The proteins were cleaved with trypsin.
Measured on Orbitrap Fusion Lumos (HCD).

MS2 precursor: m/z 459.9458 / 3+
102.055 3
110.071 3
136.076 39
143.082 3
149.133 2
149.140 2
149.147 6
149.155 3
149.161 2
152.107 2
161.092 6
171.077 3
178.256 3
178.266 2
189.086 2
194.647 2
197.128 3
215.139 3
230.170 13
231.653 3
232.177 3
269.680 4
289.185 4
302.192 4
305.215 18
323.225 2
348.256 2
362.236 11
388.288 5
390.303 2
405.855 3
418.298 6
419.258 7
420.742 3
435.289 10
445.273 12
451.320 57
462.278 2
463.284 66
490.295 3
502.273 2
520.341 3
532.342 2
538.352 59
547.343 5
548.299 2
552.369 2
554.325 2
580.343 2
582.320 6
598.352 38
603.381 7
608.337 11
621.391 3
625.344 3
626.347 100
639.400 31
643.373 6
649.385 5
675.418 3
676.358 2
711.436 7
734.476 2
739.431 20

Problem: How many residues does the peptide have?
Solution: Length: 7 residues.

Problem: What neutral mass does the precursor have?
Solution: 1376.816 Da, obtained as 3 × (m/z − 1.00728).

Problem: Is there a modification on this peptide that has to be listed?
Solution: Yes: a TMTpro tag on the N-terminus and a TMTpro tag on K7.

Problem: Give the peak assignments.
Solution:
y1 +K(+304.21)	451.320
y2 +S	538.352
y2 2+	269.680
y3 +T	639.400
b1 +(+304.21)-G	362.236
b2 +T	463.284
b3 +Y	626.347
b4 +L	739.431
y2-H2O	520.341
y3-H2O	621.391
y4-H2O	734.476
b2-H2O	445.273
b3-H2O	608.337
a2	435.289
a3	598.352
a4	711.436
internal-TS-CO	161.092
internal-TS-H2O	171.077
internal-TS	189.086
internal-LT-H2O	197.128
internal-LT	215.139
immonium Y	136.076
whole tag	305.215

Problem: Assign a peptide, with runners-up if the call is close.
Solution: (+304.21)-GTYLTSK(+304.21) (near certain, 98%)

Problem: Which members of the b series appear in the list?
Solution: b1, b2, b3 and b4.

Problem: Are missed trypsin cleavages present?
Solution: None present.

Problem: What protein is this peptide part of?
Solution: Hydroxysteroid dehydrogenase-like protein 2 (Hsdl2, Q2TPA8), residues 128 to 134; it is shared, with other genes numbering 1.